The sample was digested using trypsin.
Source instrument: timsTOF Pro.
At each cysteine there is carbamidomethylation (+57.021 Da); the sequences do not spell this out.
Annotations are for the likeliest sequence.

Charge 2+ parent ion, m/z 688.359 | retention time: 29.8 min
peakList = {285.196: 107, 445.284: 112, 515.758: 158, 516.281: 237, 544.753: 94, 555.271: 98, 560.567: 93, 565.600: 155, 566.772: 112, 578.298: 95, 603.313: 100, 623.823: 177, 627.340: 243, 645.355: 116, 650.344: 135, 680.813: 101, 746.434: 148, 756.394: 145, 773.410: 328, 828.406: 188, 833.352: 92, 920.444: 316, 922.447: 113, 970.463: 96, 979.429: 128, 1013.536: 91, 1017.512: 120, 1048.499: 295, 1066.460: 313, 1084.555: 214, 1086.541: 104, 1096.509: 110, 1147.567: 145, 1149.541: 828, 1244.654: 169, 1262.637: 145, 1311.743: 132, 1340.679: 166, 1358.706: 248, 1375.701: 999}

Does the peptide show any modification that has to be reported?
Yes, the peptide is modified: oxidation on M5.

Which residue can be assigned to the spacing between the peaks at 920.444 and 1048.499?
Delta = 128.055; match: glutamine (Q) (residue mass 128.059).

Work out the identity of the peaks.
y5 445.28
y7 +EA 645.36
y8 +Q 773.41
y9 +M(ox) 920.44
y10 +Q 1048.50
y11 +T 1149.54
y12 +L 1262.64
b5 603.31
y7-H2O 627.34
y8-NH3 756.39
y10-H2O++ 515.76
y11-NH3++ 566.77
b9-H2O 970.46

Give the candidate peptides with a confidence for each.
LLTQM(ox)QEAGIAGK 0.99

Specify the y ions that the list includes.
y5, y7, y8, y9, y10, y11 and y12.